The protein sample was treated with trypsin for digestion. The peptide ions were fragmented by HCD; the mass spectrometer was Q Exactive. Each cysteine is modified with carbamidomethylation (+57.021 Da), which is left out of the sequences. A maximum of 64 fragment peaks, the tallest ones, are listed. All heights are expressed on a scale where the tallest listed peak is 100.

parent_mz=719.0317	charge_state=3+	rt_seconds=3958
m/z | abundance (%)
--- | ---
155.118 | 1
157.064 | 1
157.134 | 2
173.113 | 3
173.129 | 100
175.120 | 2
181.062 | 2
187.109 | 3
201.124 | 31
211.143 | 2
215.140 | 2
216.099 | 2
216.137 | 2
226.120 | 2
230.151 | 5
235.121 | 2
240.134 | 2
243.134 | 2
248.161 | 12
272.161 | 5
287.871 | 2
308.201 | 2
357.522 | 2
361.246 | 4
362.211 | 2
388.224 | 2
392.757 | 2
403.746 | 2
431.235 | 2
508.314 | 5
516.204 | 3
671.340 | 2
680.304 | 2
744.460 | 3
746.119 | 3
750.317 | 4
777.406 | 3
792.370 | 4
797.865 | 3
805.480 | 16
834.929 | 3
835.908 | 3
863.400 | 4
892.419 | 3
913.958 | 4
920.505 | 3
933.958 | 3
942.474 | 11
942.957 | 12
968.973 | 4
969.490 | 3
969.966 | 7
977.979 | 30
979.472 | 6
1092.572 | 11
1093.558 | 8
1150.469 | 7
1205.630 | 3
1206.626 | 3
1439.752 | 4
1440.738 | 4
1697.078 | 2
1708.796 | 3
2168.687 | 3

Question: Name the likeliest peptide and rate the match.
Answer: SIAGGTDNPHIGDDPSIFITK (confident, 99%)

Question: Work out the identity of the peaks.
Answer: [(173.129, "a2"), (201.124, "b2"), (977.979, "y19 2+"), (805.480, "y7"), (248.161, "y2"), (1092.572, "y10"), (942.474, "y18 2+"), (272.161, "b3"), (508.314, "y4"), (230.151, "y2-H2O"), (1439.752, "y13"), (361.246, "y3"), (913.958, "y17 2+"), (968.973, "y19-H2O 2+"), (1206.626, "y11 M+1"), (1205.630, "y11"), (920.505, "y8"), (777.406, "y14 2+"), (834.929, "y15 2+"), (933.958, "y18-NH3 2+"), (215.140, "internal IT"), (235.121, "internal PH"), (362.211, "internal FIT"), (216.099, "internal GGT")]

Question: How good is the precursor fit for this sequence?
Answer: Referenced to the computed m/z of 719.0270, the error is +6.5 ppm.

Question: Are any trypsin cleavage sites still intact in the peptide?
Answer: No missed cleavages.

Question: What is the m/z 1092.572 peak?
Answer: What appears at m/z 1092.572 is y10, namely the last 10 residues (GDDPSIFITK), charge 1+.

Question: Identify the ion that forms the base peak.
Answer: The ion a2 accounts for m/z 173.129: the first 2 residues (SI), charge 1+, minus CO.